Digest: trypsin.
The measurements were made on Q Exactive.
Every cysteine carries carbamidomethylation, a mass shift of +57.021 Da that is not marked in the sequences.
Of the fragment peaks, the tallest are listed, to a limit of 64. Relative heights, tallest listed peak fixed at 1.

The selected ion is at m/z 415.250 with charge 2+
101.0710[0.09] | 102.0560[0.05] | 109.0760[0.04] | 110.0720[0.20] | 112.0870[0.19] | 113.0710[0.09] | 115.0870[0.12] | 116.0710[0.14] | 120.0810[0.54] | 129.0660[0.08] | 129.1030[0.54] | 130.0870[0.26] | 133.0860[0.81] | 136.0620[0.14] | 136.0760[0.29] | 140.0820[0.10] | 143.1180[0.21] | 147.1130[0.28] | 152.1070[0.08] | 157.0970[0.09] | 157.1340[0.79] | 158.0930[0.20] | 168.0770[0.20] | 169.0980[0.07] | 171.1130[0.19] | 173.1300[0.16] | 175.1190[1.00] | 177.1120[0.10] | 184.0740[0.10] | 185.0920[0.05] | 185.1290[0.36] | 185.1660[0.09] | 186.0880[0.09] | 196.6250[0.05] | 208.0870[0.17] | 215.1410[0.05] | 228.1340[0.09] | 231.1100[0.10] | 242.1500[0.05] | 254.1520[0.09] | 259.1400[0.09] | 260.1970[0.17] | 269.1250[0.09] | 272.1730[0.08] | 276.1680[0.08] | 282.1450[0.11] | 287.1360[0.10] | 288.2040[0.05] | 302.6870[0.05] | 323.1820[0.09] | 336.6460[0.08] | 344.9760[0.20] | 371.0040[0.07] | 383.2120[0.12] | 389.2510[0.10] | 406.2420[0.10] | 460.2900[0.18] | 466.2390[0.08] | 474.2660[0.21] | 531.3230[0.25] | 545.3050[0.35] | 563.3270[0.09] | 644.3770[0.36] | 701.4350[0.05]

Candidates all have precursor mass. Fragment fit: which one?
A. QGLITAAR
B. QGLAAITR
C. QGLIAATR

Chosen: B (QGLAAITR). Ion matches (b and y): 4 for A, 7 for B and 5 for C.

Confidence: confident
Annotation: 101.0710 (a_1), 112.0870 (immonium R-NH3), 158.0930 (a_2), 168.0770 (b_2-H2O), 175.1190 (y_1), 186.0880 (b_2), 242.1500 (internal GLA), 259.1400 (y_2-NH3), 276.1680 (y_2), 282.1450 (b_3-NH3), 389.2510 (y_3), 406.2420 (p-H2O++), 460.2900 (y_4), 531.3230 (y_5), 701.4350 (y_7)